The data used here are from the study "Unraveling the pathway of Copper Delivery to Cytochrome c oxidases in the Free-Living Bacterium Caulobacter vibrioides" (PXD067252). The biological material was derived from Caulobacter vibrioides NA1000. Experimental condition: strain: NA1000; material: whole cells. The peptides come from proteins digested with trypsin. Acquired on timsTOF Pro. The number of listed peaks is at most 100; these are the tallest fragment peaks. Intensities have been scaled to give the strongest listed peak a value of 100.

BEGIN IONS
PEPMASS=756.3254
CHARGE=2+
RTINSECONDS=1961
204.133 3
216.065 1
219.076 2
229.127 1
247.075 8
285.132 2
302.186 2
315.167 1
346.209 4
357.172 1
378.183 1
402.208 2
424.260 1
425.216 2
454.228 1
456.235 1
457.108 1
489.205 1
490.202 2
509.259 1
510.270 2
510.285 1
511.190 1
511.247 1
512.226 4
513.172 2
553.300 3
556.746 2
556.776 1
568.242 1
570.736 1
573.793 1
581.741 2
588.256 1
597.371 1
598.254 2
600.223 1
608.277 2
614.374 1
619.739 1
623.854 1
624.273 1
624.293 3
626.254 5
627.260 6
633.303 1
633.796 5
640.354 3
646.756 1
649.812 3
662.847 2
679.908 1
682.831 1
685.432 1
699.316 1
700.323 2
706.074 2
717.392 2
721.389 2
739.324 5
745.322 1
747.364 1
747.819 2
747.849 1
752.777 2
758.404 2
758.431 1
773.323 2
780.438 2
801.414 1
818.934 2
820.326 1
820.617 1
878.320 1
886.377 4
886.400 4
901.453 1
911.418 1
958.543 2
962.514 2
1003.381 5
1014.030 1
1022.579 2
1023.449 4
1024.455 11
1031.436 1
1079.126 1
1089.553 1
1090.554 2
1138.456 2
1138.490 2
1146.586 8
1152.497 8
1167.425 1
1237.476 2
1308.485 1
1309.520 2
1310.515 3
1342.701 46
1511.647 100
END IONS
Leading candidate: DMIEHFDDYAAGK [99%]
Modifications: none
Formula: C66H94N16O23S
Precursor error: -2.4 ppm
Intensity explained: 46%
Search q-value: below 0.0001
Protein: Uncharacterized protein (CCNA_03542, A0A0H3CDM1)
Taxon: Caulobacter vibrioides
What each peak is:
  204.133 y2
  219.076 a2
  247.075 b2
  346.209 y4
  489.205 b4
  512.226 y9^2
  568.242 y10-17^2
  624.293 y6
  626.254 b5
  633.303 y11^2
  739.324 y7
  747.819 precursor-17^2
  773.323 b6
  886.400 y8
  1003.381 b8
  1023.449 y9
  1152.497 y10
  1237.476 b10
  1511.647 precursor